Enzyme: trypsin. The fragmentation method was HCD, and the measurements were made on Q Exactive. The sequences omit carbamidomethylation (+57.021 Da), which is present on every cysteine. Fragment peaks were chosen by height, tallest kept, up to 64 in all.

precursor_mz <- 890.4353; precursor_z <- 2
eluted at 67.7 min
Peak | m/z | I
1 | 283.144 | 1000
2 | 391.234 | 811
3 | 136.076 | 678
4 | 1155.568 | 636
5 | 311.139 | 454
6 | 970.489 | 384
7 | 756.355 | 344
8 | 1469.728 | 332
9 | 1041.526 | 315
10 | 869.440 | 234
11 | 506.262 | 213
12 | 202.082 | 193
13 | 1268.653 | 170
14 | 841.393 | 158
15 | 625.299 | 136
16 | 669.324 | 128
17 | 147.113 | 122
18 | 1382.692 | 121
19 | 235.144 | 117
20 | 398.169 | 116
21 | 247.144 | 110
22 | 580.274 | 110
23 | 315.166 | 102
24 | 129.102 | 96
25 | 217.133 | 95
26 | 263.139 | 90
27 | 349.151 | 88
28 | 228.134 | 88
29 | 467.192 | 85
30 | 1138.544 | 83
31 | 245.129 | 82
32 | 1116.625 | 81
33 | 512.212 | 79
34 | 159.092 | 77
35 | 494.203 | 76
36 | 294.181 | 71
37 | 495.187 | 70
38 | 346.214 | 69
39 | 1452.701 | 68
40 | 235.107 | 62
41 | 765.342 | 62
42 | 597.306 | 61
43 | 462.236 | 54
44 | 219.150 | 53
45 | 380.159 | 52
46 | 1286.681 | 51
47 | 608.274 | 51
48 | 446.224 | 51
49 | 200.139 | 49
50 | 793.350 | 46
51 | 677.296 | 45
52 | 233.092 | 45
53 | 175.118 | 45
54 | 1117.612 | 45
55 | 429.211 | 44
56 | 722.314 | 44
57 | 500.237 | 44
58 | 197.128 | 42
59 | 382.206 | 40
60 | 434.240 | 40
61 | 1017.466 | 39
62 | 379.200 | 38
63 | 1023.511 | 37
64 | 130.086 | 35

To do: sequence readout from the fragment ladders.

Converting the precursor at m/z 890.4353 (2+) to neutral mass gives 1778.856 Da.

y ladder from the C-terminus, baseline water + proton = 19.018:
y1 147.113: +128.095 = K
y2 294.181: +147.068 = F
y3 391.234: +97.053 = P
y4 506.262: +115.028 = D
y5 669.324: +163.062 = Y
y6 756.355: +87.031 = S
y7 869.440: +113.085 = L/I
y8 970.489: +101.049 = T
y9 1041.526: +71.037 = A
y10 1155.568: +114.042 = N
y11 1268.653: +113.085 = L/I
y12 1382.692: +114.039 = N
y13 1469.728: +87.036 = S
From the end of the y ladder to the whole peptide (MH+): 310.14 = perhaps F + Y (order unknown)

b ladder, read from the N-terminal end, beginning with a proton (1.007):
b2 311.139: +310.132 = perhaps F + Y (order unknown)
b3 398.169: +87.030 = S
b4 512.212: +114.043 = N
b5 625.299: +113.087 = L/I

Partial sequence: [310.132 Da]SNLNATLSYDPFK. L = Leu or Ile.

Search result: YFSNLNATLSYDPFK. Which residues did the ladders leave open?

310.132 = YF (calculated 310.132)
Calculated mass 1778.852 Da; observed 1778.856 Da.

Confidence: 99%
Fragment matches:
y1-H2O 129.102
y1-NH3 130.086
imm. Y 136.076
y1 147.113
internal NL-CO 200.139
internal SN 202.082
internal PF-CO 217.133
internal NL 228.134
internal FS 235.107
internal PF 245.129
a2 283.144
y2 294.181
b2 311.139
internal SNL 315.166
internal FSN 349.151
b3-H2O 380.159
y3 391.234
b3 398.169
internal SNLN 429.211
internal FSNL 462.236
b4-H2O 494.203
b4-NH3 495.187
y4 506.262
b4 512.212
a5 597.306
b5-NH3 608.274
b5 625.299
y5 669.324
b6-NH3 722.314
y6 756.355
b7-NH3 793.350
y7 869.440
y8 970.489
y9-H2O 1023.511
y9 1041.526
y10-NH3 1138.544
y10 1155.568
y11 1268.653
y12 1382.692
y13-NH3 1452.701
y13 1469.728